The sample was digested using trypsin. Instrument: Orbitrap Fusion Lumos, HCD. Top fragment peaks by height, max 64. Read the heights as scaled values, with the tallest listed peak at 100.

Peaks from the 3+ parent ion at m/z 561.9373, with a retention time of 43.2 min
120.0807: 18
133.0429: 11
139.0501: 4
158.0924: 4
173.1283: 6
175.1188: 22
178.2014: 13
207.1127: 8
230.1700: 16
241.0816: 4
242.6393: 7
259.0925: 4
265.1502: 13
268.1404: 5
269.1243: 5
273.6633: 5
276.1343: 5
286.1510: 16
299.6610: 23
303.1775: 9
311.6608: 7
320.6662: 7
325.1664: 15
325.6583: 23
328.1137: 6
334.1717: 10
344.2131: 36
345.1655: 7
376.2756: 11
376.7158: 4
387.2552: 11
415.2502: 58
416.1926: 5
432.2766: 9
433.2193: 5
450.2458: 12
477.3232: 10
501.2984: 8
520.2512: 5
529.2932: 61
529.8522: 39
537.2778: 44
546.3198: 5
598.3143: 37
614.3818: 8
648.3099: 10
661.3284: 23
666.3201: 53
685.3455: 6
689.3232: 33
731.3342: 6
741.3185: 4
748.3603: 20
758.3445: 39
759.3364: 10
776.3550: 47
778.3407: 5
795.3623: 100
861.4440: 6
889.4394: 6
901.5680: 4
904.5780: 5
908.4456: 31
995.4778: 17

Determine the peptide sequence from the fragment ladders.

The precursor ion (m/z 561.9373, charge 3+) has a neutral mass of 1682.790 Da.

From the C-terminus, the y series, with water plus one proton (19.018) as its origin:
y1 175.1188: +156.1010 = R
y2 303.1775: +128.0587 = Q
y3 450.2458: +147.0683 = F
y4 537.2778: +87.0320 = S
y5 666.3201: +129.0423 = E
y6 795.3623: +129.0422 = E
y7 908.4456: +113.0833 = L/I
y8 995.4778: +87.0322 = S
Last y ion to MH+: 688.32 = a stretch of undetermined residues

b series (read from the N-terminus; start 1.007, a proton):
b1 344.2131: +343.2058 = N with the terminal +229.16
b2 415.2502: +71.0371 = A
b3 529.2932: +114.0430 = N
b4 689.3232: +160.0300 = C(+57.02)
b5 776.3550: +87.0318 = S
b6 889.4394: +113.0844 = L/I

Match = [+229.1629]-NANC[+57.0215]SIEESFQR, mass (calc.) = 1682.789 Da. The ladders do not distinguish L from I.

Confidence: 0.99
Ion assignments:
- 120.08: imm F
- 133.04: imm C(cam)
- 158.09: y1-NH3+
- 175.12: y1+
- 230.17: tag ion
- 241.08: int EE-H2O
- 259.09: int EE
- 276.13: int FQ
- 286.15: y2-NH3+
- 303.18: y2+
- 344.21: b1+
- 387.26: a2+
- 415.25: b2+
- 433.22: y3-NH3+
- 450.25: y3+
- 501.30: a3+
- 520.25: y4-NH3+
- 529.29: b3+
- 537.28: y4+
- 648.31: y5-H2O+
- 661.33: a4+
- 666.32: y5+
- 689.32: b4+
- 748.36: a5+
- 758.34: b5-H2O+
- 759.34: b5-NH3+
- 776.36: b5+
- 778.34: y6-NH3+
- 795.36: y6+
- 861.44: a6+
- 889.44: b6+
- 908.45: y7+
- 995.48: y8+